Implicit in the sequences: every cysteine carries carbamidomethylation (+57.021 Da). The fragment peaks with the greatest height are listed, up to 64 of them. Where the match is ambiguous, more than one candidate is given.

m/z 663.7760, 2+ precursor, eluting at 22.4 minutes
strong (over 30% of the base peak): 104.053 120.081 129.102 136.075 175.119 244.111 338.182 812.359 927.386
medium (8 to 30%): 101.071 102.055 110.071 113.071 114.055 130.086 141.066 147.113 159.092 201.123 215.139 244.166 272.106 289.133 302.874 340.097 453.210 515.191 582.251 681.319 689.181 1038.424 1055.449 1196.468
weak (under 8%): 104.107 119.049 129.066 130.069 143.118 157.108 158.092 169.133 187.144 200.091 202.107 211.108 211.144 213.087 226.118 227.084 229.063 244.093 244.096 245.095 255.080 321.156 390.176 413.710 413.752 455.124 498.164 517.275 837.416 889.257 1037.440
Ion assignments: imm Q at 101.071, imm E at 102.055, imm M at 104.053, a1 at 113.071, imm Y at 136.075, b1 at 141.066, y1-H2O at 157.108, y1-NH3 at 158.092, y1 at 175.119, int. QD at 244.093, a2 at 244.111, b2-NH3 at 255.080, b2 at 272.106, y2-NH3 at 321.156, y2 at 338.182, y3 at 453.210, b4-NH3 at 498.164, b4 at 515.191, y4 at 582.251, y5 at 681.319, y6 at 812.359, y7 at 927.386, y8-H2O at 1037.440, y8-NH3 at 1038.424, y8 at 1055.449
Rank 1: (+26)-NMQDMVEDYR, likely

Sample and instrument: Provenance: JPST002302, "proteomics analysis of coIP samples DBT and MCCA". Organism(s): Mus musculus. Sample conditions: genotype: wild type; treatment: IgG control pull-down. Proteins were proteolysed with trypsin. MS/MS on Q Exactive, fragmentation by HCD.